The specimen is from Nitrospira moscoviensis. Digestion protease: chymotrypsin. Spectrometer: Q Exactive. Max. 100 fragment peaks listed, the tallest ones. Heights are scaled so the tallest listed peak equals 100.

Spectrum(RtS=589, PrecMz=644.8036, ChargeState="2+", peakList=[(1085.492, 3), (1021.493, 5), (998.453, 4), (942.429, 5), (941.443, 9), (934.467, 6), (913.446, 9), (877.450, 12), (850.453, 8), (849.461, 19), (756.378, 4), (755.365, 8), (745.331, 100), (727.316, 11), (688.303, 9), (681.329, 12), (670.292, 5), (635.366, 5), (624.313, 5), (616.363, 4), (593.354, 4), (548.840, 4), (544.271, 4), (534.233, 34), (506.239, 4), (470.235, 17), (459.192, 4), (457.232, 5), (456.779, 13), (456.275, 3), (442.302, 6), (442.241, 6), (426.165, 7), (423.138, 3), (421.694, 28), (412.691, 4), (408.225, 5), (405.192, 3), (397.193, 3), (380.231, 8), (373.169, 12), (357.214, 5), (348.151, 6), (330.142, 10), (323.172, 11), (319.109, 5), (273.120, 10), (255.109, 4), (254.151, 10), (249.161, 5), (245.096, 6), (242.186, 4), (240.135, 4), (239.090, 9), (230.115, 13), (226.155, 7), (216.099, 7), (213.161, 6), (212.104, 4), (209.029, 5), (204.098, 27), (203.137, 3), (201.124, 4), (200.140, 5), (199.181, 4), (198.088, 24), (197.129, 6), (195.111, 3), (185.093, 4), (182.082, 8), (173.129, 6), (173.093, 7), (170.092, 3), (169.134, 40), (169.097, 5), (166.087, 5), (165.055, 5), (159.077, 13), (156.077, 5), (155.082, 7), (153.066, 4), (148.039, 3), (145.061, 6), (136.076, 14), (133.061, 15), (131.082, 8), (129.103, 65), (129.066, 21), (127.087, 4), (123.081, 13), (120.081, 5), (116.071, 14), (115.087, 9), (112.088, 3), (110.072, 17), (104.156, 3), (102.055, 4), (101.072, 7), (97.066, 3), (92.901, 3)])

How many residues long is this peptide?
14 amino acid residues.

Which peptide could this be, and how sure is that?
* RM[+15.9949]TEPGGPVGSAGG	very strong

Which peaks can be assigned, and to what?
Imm-E: 102.055
Imm-R-NH3: 112.088
y2: 133.061
int GSA-H2O: 198.088
y3: 204.098
int PGG: 212.104
int GSA: 216.099
int GPV: 254.151
y4-H2O: 273.120
y5-H2O: 330.142
y5: 348.151
b7++: 373.169
b3: 405.192
int PGGPV: 408.225
b8-H2O++: 412.691
b8++: 421.694
b4-CH4SO: 470.235
a4: 506.239
b4: 534.233
y7: 544.271
b6-CH4SO: 624.313
b6-H2O: 670.292
b7-CH4SO: 681.329
b6: 688.303
b7-H2O: 727.316
b7: 745.331
y10: 755.365
b9-CH4SO: 877.450
b10-CH4SO: 934.467
b9: 941.443
b10: 998.453
b11: 1085.492